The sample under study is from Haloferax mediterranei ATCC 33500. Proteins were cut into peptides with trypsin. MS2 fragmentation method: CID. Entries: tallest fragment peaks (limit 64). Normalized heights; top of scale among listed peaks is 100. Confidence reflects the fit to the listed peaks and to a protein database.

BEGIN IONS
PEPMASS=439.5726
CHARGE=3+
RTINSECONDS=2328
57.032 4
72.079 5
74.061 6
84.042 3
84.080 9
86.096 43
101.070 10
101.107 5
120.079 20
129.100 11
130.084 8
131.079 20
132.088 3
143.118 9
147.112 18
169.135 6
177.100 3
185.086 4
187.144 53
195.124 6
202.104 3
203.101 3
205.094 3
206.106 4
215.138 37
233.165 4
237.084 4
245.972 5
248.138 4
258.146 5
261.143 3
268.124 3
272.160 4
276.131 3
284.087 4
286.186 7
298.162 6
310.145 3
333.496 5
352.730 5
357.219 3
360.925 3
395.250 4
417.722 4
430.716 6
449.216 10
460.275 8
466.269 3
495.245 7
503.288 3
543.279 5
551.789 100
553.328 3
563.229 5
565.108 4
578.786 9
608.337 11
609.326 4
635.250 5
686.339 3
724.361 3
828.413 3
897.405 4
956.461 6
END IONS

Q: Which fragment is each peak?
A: [(147.112, "y1 +K"), (74.061, "y1^2+"), (195.124, "y3^2+ +LE"), (460.275, "y4 +A"), (495.245, "y8^2+"), (551.789, "y9^2+ +I"), (608.337, "y10^2+ +L"), (215.138, "b2 +TL"), (130.084, "y1-17"), (258.146, "y2-18"), (543.279, "y9-17^2+"), (187.144, "a2"), (84.080, "Imm-K-17"), (86.096, "Imm-L/I"), (101.107, "Imm-K")]

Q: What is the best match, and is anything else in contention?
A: TLIDREEALEK (firm)

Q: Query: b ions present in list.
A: b2.

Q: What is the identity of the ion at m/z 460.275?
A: Peak at m/z 460.275, assigned y4: the last 4 residues (ALEK), charge 1+.

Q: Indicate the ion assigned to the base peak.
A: The identity of the m/z 551.789 peak is y9^2+: the last 9 residues (IDREEALEK), charge 2+.